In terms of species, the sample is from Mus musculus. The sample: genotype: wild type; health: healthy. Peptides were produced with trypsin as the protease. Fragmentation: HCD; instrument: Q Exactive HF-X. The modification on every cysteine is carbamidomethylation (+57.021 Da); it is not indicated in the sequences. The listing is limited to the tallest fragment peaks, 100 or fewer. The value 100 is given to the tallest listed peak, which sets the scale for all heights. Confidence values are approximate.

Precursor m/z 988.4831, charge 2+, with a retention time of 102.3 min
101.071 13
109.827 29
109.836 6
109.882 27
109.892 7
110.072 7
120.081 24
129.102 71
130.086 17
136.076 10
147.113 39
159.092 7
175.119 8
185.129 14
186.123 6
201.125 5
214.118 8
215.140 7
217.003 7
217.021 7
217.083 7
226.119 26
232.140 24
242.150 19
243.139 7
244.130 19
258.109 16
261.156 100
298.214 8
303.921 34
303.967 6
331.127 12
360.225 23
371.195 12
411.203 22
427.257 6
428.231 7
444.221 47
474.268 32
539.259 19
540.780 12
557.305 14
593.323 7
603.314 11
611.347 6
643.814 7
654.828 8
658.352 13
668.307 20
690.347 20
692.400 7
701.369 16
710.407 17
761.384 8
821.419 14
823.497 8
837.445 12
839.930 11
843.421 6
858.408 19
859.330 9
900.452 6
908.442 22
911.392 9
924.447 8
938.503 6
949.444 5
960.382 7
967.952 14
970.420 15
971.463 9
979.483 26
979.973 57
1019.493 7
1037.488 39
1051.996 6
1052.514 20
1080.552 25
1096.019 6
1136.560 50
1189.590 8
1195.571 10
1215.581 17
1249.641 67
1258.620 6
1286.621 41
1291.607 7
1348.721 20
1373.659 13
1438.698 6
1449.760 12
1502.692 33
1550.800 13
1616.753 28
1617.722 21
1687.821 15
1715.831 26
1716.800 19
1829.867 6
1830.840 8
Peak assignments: 147.113 y1 +K | 261.156 y2 +N | 360.225 y3 +V | 474.268 y4 +N | 603.314 y5 +E | 690.347 y6 +S | 761.384 y7 +A | 924.447 y8 +Y | 1080.552 y9 +R | 540.780 y9^2 | 1195.571 y10 +D | 654.828 y11^2 +I | 839.930 y14^2 +LQE | 411.203 b3 +[Gln->pyro-Glu]-QWL | 539.259 b4 +Q | 668.307 b5 +E | 1052.514 b8 +IDR | 1215.581 b9 +Y | 1286.621 b10 +A | 643.814 b10^2 | 1373.659 b11 +S | 1502.692 b12 +E | 1616.753 b13 +N | 1715.831 b14 +V | 858.408 b14^2 | 1829.867 b15 +N | 129.102 y1-H2O | 130.086 y1-NH3 | 244.130 y2-NH3 | 1291.607 y11-NH3 | 1258.620 a10 | 1687.821 a14 | 979.483 prec-H2O^2 | 979.973 prec-NH3^2 | 186.123 int. NV-CO | 214.118 int. NV | 217.083 int. SE | 242.150 int. LQ | 258.109 int. QE | 331.127 int. SEN | 371.195 int. LQE | 428.231 int. WLQ | 101.071 imm Q | 136.076 imm Y | 159.092 imm W
Proposed sequence: [Gln->pyro-Glu]-QWLQEIDRYASENVNK [0.99]
Mods: cyclisation to pyroglutamate on the N-terminus | Formula: C87H130N24O29 | Calculated monoisotopic mass: 1974.9436 Da | Backbone bonds with an ion: 14 of 15 | Residues the ladder does not order: Q1-W2